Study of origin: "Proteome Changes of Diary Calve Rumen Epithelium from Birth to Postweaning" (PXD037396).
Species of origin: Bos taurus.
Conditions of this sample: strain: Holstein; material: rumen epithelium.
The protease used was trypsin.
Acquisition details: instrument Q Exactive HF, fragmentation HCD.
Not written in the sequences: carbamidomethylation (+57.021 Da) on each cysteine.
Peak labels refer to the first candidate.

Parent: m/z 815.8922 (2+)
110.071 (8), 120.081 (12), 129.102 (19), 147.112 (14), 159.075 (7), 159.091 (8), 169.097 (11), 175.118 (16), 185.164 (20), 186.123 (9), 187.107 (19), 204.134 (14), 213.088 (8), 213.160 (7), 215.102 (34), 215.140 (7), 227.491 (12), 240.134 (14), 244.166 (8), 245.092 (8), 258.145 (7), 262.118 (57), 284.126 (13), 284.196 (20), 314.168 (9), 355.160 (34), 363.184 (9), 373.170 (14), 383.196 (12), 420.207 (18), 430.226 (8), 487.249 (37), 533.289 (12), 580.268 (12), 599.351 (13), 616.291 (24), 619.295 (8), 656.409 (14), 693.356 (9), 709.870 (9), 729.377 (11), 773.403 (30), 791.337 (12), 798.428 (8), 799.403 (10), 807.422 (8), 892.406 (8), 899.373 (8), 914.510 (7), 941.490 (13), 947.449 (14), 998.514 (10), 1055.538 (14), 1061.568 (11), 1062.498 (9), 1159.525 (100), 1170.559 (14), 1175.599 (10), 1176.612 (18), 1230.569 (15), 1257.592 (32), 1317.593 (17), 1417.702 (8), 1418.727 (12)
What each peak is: 1159.525 [y11], 487.249 [y5], 215.102 [b2], 616.291 [y6], 129.102 [y1-H2O], 187.107 [a2], 1317.593 [y13], 1230.569 [y12], 947.449 [y9], 147.112 [y1], 373.170 [int. DVSA], 240.134 [int. VSA-H2O], 204.134 [y2], 284.126 [int. APD], 383.196 [b4-H2O], 580.268 [y11 2+], 729.377 [y7], 314.168 [b3], 186.123 [y2-H2O], 430.226 [y4], 258.145 [int. VSA]
Shortlist: {"VDVSAPDMSIEGPEGK": "highly likely"}
Modifications: none
Chemical formula: C68H111N17O27S
Precursor mass error: +8.7 ppm
Share of listed intensity explained: 42%
Cleavages seen: 11 of 15
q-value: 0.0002
Taxon: Bos taurus
Residues whose order the peaks leave open: V1-D2, P6-D7, M8-S9, P13-E14